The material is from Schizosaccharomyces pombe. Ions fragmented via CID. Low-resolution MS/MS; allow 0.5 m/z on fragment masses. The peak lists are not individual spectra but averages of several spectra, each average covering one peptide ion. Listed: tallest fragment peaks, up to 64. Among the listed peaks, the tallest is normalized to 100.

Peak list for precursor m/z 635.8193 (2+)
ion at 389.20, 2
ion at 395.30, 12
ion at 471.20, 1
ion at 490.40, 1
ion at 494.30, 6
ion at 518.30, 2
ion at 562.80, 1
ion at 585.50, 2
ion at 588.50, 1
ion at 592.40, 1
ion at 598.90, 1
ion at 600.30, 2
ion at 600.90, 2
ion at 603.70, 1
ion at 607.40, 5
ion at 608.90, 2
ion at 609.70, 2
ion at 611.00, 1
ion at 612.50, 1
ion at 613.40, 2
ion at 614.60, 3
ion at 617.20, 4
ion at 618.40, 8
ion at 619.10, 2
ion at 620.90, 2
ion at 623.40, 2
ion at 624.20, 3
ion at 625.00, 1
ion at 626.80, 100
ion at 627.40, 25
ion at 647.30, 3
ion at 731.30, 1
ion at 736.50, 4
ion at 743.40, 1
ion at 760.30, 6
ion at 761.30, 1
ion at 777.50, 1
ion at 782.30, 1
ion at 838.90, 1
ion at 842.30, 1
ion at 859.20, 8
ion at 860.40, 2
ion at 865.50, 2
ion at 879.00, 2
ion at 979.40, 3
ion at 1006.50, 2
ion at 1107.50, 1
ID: QYNEELVFTK, very high, 99%
Monoisotopic mass: 1269.6241 Da
Bonds covered: 5 of 9
Order not fixed by the main ion series: Q1-Y2, N3-E4, F8-K10
Peak assignments: 626.80 precursor-H2O(2+), 395.30 y3, 859.20 b7-NH3, 760.30 b6-NH3, 494.30 y4, 607.40 y5, 736.50 y6, 979.40 y8, 647.30 b5-NH3, 761.30 b6-NH3+i